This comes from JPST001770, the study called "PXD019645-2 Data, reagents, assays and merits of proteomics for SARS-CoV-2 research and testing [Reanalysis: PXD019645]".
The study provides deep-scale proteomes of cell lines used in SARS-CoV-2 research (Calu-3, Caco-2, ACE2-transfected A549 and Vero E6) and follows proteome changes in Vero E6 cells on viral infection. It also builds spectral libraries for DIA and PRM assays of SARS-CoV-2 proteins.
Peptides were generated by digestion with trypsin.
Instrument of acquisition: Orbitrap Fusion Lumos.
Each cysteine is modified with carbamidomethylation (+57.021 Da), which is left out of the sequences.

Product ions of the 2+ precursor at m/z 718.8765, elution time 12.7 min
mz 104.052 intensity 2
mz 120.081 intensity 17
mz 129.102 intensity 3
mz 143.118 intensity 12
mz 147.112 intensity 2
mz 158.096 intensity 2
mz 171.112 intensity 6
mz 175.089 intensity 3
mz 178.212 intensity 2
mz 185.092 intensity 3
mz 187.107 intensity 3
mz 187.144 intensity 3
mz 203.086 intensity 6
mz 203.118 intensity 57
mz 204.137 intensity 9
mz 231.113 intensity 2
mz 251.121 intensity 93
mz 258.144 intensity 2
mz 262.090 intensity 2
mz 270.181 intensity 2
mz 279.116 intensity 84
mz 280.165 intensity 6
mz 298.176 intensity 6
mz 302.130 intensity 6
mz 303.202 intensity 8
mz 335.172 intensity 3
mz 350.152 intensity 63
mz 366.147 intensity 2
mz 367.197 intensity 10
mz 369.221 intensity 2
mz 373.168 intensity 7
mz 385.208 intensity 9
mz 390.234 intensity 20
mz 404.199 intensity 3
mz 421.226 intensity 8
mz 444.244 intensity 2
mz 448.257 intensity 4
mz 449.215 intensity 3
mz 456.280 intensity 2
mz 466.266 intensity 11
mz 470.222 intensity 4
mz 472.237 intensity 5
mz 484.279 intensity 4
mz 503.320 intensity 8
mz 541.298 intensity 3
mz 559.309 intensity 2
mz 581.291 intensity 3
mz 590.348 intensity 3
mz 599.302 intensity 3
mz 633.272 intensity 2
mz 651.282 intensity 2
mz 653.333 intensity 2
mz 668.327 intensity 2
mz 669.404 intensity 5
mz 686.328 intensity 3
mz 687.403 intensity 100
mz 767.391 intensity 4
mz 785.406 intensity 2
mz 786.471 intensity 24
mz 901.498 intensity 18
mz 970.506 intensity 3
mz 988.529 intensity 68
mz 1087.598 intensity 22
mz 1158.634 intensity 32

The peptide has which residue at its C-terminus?
K (lysine).

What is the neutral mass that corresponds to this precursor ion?
1435.738 Da, which is the difference m/z − 1.00728 multiplied by 2.

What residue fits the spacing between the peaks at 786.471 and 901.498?
Peak-to-peak difference 115.027; matches aspartate (D), residue mass 115.027.

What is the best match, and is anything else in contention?
FMAVSDVPSLSVGK
P(correct): 0.99
Alternatives: none

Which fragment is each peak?
104.052: Imm-M
120.081: Imm-F
129.102: y_1-H2O
143.118: int(AV-CO)
147.112: y_1
171.112: int(AV)
175.089: int(MA-CO)
185.092: int(PS)
187.107: y_2-NH3
203.086: int(MA)
204.137: y_2
251.121: a_2
258.144: int(AVS)
279.116: b_2
280.165: int(PSL-H2O)
298.176: int(PSL)
303.202: y_3
350.152: b_3
385.208: int(PSLS)
390.234: y_4
484.279: int(PSLSV)
503.320: y_5
541.298: int(PSLSVG)
590.348: y_6
633.272: b_6-H2O
651.282: b_6
687.403: y_7
786.471: y_8
901.498: y_9
988.529: y_10
1087.598: y_11
1158.634: y_12

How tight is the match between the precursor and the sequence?
Theoretical m/z = 718.8763, thus error = +0.2 ppm.

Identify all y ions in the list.
y1, y2, y3, y4, y5, y6, y7, y8, y9, y10, y11 and y12.